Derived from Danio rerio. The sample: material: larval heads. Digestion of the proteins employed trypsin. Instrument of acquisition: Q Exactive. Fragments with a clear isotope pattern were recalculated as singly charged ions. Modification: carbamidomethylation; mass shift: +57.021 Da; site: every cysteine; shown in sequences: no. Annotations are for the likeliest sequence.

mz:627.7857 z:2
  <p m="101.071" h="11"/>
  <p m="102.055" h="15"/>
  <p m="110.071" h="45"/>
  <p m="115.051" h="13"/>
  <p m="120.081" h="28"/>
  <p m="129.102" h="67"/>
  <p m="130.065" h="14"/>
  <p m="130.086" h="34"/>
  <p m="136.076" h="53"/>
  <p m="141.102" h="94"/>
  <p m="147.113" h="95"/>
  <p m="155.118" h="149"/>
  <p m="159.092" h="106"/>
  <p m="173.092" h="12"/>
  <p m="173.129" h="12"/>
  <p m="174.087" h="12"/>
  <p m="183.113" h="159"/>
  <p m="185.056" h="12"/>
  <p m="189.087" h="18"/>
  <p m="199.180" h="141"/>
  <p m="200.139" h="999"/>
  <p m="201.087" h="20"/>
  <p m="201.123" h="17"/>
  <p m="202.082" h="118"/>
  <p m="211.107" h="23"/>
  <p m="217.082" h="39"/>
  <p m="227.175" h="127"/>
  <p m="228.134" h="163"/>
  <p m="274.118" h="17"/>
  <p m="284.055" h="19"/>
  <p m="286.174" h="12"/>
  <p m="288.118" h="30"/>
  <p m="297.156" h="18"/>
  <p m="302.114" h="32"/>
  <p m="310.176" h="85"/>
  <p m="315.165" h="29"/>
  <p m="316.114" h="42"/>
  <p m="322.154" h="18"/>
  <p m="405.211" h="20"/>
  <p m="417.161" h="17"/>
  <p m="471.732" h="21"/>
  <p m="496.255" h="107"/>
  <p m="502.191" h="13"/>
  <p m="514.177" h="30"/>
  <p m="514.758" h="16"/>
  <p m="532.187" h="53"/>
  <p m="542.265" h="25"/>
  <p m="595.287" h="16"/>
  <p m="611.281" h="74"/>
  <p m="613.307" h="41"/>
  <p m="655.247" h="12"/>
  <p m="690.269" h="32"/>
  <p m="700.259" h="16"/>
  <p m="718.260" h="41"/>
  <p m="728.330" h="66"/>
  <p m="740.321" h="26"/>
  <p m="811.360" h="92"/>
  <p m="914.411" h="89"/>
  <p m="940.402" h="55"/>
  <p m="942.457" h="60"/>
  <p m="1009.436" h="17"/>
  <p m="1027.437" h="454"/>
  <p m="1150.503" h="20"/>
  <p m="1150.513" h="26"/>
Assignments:
mz,ion
147.113,y1 +K
310.176,y2 +Y
496.255,y3 +W
611.281,y4 +D
740.321,y5 +E
811.360,y6 +A
940.402,y7 +E
1027.437,y8 +S
228.134,b2 +NI
315.165,b3 +S
129.102,y1-H2O
130.086,y1-NH3
211.107,b2-NH3
297.156,b3-H2O
200.139,a2
173.092,internal EA-CO
173.129,internal IS-CO
183.113,internal IS-H2O
189.087,internal SE-CO
201.087,internal EA
201.123,internal IS
217.082,internal SE
274.118,internal DW-CO
288.118,internal SEA
302.114,internal DW
316.114,internal AED
417.161,internal SEAE
502.191,internal AEDW
102.055,imm(E)
136.076,imm(Y)
159.092,imm(W)
Ranking:
  NISEAEDWYK (99%)
Elemental formula: C56H79N13O20; Monoisotopic mass: 1253.5564 Da; Explained intensity: 67%; Cleavages seen: 8 of 9; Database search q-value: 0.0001; Source protein: Desmin (desma, F1R8W3); Taxon: Danio rerio; Residues the ladder does not order: N1-I2